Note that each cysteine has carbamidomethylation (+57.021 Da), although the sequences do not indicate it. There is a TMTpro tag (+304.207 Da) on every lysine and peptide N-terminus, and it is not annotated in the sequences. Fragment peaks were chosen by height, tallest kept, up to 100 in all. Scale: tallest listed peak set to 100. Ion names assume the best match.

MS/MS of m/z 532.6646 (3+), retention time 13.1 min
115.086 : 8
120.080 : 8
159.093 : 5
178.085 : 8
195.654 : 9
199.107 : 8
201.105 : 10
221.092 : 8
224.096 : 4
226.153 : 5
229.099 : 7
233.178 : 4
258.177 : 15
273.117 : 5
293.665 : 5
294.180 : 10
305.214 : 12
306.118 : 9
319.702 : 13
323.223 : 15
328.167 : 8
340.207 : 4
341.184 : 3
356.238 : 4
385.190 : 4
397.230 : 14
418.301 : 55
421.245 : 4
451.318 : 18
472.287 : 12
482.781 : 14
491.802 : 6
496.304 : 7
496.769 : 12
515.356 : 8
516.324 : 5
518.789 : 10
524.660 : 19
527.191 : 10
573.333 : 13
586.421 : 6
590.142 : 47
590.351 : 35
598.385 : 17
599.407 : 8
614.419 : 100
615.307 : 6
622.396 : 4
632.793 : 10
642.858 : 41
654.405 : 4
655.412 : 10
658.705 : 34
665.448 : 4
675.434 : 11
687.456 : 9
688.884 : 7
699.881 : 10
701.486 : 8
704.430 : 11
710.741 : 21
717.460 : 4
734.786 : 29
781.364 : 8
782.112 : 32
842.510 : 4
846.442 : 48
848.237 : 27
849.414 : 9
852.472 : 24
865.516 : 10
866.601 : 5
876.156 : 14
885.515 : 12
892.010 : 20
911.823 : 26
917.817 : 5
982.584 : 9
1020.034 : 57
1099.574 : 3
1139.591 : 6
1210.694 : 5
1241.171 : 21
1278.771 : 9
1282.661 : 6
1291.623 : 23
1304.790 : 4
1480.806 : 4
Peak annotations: {"120.080": "imm F", "294.180": "internal PVP", "305.214": "whole tag", "319.702": "y3-NH3^2", "328.167": "internal VPM", "385.190": "internal PMVG", "418.301": "b1", "451.318": "y1", "515.356": "b2", "586.421": "a3", "598.385": "y2", "614.419": "b3", "655.412": "y3", "842.510": "b5", "885.515": "y5", "982.584": "y6"}
Best hit: IPVPMVGFK
Certainty: 99%
Runners-up: none
Share of listed intensity explained: 24%; Backbone bonds with an ion: 8 of 8; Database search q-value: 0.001; Protein's organism: Homo sapiens; Termini: one end was not made by the enzyme

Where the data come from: The sample is from Homo sapiens. Sample details: run type: fraction series; material: spinal cord tissue; extract: high-pH reversed-phase peptide fraction; fraction: 54. Digestion of the proteins employed trypsin. Acquisition details: instrument Orbitrap Astral, fragmentation HCD.